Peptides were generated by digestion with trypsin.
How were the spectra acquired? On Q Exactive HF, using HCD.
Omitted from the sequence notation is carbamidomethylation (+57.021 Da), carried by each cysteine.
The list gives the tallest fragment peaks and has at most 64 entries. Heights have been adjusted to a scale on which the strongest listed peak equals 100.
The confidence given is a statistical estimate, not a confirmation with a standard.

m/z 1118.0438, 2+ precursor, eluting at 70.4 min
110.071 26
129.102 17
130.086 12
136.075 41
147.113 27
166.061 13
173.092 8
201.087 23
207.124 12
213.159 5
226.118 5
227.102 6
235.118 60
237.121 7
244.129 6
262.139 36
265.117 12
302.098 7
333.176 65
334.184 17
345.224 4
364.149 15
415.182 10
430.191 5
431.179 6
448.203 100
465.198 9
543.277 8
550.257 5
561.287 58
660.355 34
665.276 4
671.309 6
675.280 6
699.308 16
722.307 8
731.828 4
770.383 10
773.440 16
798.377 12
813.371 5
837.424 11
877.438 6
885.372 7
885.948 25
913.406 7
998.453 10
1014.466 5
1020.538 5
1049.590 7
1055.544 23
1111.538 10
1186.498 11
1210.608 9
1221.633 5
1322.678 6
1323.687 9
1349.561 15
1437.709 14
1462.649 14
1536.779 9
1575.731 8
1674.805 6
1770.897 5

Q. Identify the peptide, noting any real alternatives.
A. AEYTPHVDTGDYIIVLN(deam)ADK 99%

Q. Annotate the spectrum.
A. y1 +K at 147.113, y2 +D at 262.139, y3 +A at 333.176, y4 +N(deam) at 448.203, y5 +L at 561.287, y6 +V at 660.355, y7 +I at 773.440, y9 +YI at 1049.590, y11 +GD at 1221.633, y12 +T at 1322.678, y13 +D at 1437.709, y14 +V at 1536.779, y15 2+ +H at 837.424, y16 +P at 1770.897, y16 2+ at 885.948, b2 +AE at 201.087, b3 +Y at 364.149, b4 +T at 465.198, b6 +PH at 699.308, b7 +V at 798.377, b8 +D at 913.406, b11 +TGD at 1186.498, b12 +Y at 1349.561, b12 2+ at 675.280, b13 +I at 1462.649, b13 2+ at 731.828, b14 +I at 1575.731, b15 +V at 1674.805, y1-H2O at 129.102, y1-NH3 at 130.086, y2-H2O at 244.129, y4-H2O at 430.191, y4-NH3 at 431.179, y5-H2O at 543.277, y16-NH3 2+ at 877.438, a2 at 173.092, a6 at 671.309, a7 at 770.383, internal-PH-CO at 207.124, internal-IV at 213.159, internal-PH at 235.118, internal-YT-CO at 237.121, internal-YT at 265.117, internal-N(deam)AD at 302.098, internal-LN(deam)AD at 415.182, imm(H) at 110.071, imm(Y) at 136.075, y12 13C at 1323.687

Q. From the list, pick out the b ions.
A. b2, b3, b4, b6, b7, b8, b11, b12, b13, b14 and b15.

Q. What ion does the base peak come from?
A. Ion y4 is the peak at m/z 448.203: the last 4 residues (NADK), charge 1+.

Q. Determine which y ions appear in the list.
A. y1, y2, y3, y4, y5, y6, y7, y9, y11, y12, y13, y14, y15 and y16.

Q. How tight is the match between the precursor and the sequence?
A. By calculation the m/z is 1118.0444, which means an error of -0.6 ppm.